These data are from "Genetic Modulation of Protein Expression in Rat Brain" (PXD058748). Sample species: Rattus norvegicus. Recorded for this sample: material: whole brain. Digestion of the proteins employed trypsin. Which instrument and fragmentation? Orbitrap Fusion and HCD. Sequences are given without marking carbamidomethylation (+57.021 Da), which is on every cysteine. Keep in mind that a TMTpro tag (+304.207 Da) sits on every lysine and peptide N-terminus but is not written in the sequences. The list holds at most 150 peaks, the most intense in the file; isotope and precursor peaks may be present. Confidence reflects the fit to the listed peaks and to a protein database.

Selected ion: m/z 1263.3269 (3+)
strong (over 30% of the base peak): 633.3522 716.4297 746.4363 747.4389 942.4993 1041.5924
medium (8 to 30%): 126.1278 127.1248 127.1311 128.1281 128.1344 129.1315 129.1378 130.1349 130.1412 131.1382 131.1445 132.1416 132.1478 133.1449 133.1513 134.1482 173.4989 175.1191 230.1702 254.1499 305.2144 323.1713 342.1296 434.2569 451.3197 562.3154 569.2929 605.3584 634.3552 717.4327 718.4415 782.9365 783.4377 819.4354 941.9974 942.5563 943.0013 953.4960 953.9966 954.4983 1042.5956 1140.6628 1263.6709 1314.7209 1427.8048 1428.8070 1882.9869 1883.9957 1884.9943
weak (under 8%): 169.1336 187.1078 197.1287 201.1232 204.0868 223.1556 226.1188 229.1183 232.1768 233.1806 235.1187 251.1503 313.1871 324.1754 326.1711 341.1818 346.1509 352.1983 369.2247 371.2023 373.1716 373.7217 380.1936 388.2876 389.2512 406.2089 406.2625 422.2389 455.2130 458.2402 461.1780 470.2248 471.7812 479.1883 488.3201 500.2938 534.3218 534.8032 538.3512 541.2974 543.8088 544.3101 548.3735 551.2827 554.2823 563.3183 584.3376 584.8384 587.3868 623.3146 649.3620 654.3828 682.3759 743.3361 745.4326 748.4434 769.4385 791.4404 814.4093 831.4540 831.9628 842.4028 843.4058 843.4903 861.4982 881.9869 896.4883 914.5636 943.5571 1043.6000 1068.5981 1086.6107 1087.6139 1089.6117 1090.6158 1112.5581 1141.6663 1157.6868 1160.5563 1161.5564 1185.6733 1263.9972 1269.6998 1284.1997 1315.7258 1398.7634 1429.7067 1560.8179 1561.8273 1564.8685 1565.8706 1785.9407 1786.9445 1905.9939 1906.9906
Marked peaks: 126.1278 = reporter ion; 127.1248 = reporter ion; 127.1311 = reporter ion; 128.1281 = reporter ion; 128.1344 = reporter ion; 129.1315 = reporter ion; 129.1378 = reporter ion; 130.1349 = reporter ion; 130.1412 = reporter ion; 131.1382 = reporter ion; 131.1445 = reporter ion; 132.1416 = reporter ion; 132.1478 = reporter ion; 133.1449 = reporter ion; 133.1513 = reporter ion; 134.1482 = reporter ion; 169.1336 = PV-CO internal; 175.1191 = y1; 187.1078 = SV internal; 197.1287 = PV internal; 201.1232 = VT internal; 223.1556 = LH-CO internal; 226.1188 = PQ internal; 229.1183 = VE internal; 235.1187 = HP internal; 251.1503 = LH internal; 254.1499 = PVG internal; 305.2144 = cleaved tag; 313.1871 = QAL internal; 323.1713 = PPQ internal; 324.1754 = PPQ internal+i; 326.1711 = EVP internal; 341.1818 = PVGS internal; 342.1296 = PED internal; 373.1716 = GSVE internal; 380.1936 = ELH internal; 389.2512 = y3; 406.2625 = a1; 434.2569 = b1; 455.2130 = PLDE internal; 479.1883 = HPED internal; 488.3201 = y4; 534.3218 = a2; 554.2823 = PLDEV internal; 562.3154 = b2; 563.3183 = b2+i; 569.2929 = PVGSVE internal; 587.3868 = y5; 605.3584 = a3; 633.3522 = b3; 634.3552 = b3+i; 716.4297 = y6; 717.4327 = y6+i; 718.4415 = a4; 743.3361 = PPQYQE internal; 746.4363 = b4; 747.4389 = b4+i; 748.4434 = b4+2i; 782.9365 = b12^2; 783.4377 = b12^2+i; 831.4540 = y7; 843.4903 = b5; 914.5636 = a6; 941.9974 = y16^2; 942.4993 = y16^2+i; 942.5563 = b6; 943.0013 = y16^2+2i; 943.5571 = b6+i; 953.4960 = b15^2; 953.9966 = b15^2+i; 954.4983 = b15^2+2i; 1041.5924 = y9; 1042.5956 = y9+i; 1043.6000 = y9+2i; 1068.5981 = b8-H2O; 1086.6107 = b8; 1087.6139 = b8+i; 1112.5581 = y19^2; 1140.6628 = y10; 1141.6663 = y10+i; 1157.6868 = a9; 1185.6733 = b9; 1269.6998 = y11; 1314.7209 = b10; 1315.7258 = b10+i; 1427.8048 = b11; 1428.8070 = b11+i; 1560.8179 = y13; 1561.8273 = y13+i; 1564.8685 = b12; 1565.8706 = b12+i; 1785.9407 = y15; 1786.9445 = y15+i; 1882.9869 = y16; 1883.9957 = y16+i; 1884.9943 = y16+2i; 1905.9939 = b15; 1906.9906 = b15+i
Ranked matches:
#1 EQALPVGSVELHPEDPPQYQEVPLDEVVTLR [high]
PTMs: only the fixed ones
Molecular formula: C163[13C]7H268N40[15N]2O55
Calculated mass: 3786.9641 Da
Error: -1.4 ppm
Bonds covered: 23 of 30
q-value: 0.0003